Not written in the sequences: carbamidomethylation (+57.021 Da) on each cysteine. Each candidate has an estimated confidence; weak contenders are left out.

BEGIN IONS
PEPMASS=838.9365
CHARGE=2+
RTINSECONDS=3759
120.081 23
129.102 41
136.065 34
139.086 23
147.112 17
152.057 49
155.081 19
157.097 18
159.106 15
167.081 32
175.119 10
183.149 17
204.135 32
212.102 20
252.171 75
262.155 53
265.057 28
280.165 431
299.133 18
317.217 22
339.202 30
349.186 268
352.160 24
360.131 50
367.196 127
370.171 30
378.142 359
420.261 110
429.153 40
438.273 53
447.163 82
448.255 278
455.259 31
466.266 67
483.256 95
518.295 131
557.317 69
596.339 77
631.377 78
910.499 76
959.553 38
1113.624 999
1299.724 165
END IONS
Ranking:
  S[Phospho]PISVPGGSALISNLGK, probability 0.99
Molecular formula: C70H122N19O26P; Monoisotopic mass: 1675.8546 Da; Precursor error: +2.3 ppm; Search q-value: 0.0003; Protein's organism: Homo sapiens; Measured neutral mass: 1675.858 Da
Ion assignments: 1113.624 is y(12), 280.165 is b(3)-H3PO4, 378.142 is b(3), 1299.724 is y(14), 518.295 is y(5), 367.196 is b(4)-H3PO4, 483.256 is PGGSAL internal, 447.163 is b(4)-H2O, 631.377 is y(6), 557.317 is y(12)++, 466.266 is b(5)-H3PO4, 360.131 is b(3)-H2O, 129.102 is y(1)-H2O, 959.553 is y(10), 167.081 is b(2)-H3PO4, 204.135 is y(2), 370.171 is PGGSA internal, 265.057 is b(2), 317.217 is y(3), 212.102 is PGG internal, 155.081 is PG internal, 299.133 is PGGS internal, 147.112 is y(1)

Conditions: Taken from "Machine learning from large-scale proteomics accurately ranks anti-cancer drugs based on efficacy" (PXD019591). The specimen is from Homo sapiens. Experimental condition: material: cancer cell line. Cleavage enzyme: trypsin. The peptides were measured on Q Exactive Plus.